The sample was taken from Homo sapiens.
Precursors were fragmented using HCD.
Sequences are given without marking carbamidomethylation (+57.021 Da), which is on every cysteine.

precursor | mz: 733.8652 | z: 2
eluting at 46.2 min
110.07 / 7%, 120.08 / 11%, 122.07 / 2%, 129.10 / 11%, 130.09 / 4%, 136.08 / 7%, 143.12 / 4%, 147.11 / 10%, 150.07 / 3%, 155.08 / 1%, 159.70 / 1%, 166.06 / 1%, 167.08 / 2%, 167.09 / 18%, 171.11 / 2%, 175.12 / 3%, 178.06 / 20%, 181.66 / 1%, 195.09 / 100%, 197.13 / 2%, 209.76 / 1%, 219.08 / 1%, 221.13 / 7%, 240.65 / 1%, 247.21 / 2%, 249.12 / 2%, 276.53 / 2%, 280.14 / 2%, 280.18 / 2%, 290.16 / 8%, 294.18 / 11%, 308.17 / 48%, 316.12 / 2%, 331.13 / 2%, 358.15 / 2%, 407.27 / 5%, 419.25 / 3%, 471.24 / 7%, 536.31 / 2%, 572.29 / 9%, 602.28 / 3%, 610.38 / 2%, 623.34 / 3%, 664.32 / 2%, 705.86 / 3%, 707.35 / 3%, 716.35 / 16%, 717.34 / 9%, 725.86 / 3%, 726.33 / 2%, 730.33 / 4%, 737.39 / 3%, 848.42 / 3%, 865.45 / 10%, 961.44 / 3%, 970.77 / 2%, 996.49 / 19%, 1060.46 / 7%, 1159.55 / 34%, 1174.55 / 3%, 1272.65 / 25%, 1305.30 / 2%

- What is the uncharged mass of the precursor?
  It comes to 1465.716 Da, via (m/z − 1.00728) × 2.

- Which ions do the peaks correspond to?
  147.11 [y1 +K], 294.18 [y2 +F], 407.27 [y3 +L], 536.31 [y4 +E], 623.34 [y5 +S], 737.39 [y6 +N], 865.45 [y7 +Q], 996.49 [y8 +M], 1159.55 [y9 +Y], 1272.65 [y10 +L], 195.09 [b2 +GH], 308.17 [b3 +L], 471.24 [b4 +Y], 602.28 [b5 +M], 730.33 [b6 +Q], 1060.46 [b9 +NSE], 129.10 [y1-H2O], 130.09 [y1-NH3], 848.42 [y7-NH3], 290.16 [b3-H2O], 167.09 [a2], 280.18 [a3], 331.13 [int(NSE)], 110.07 [H immonium], 120.08 [F immonium], 136.08 [Y immonium]

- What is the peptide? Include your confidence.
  {"GHLYMQNSELFK": 0.99}

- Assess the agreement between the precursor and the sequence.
  The m/z should be 733.8585 in theory, so the error is +9.2 ppm.

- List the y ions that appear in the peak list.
  y1, y2, y3, y4, y5, y6, y7, y8, y9 and y10.

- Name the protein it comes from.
  Glypican-4 (GPC4, O75487), residues 129 to 140.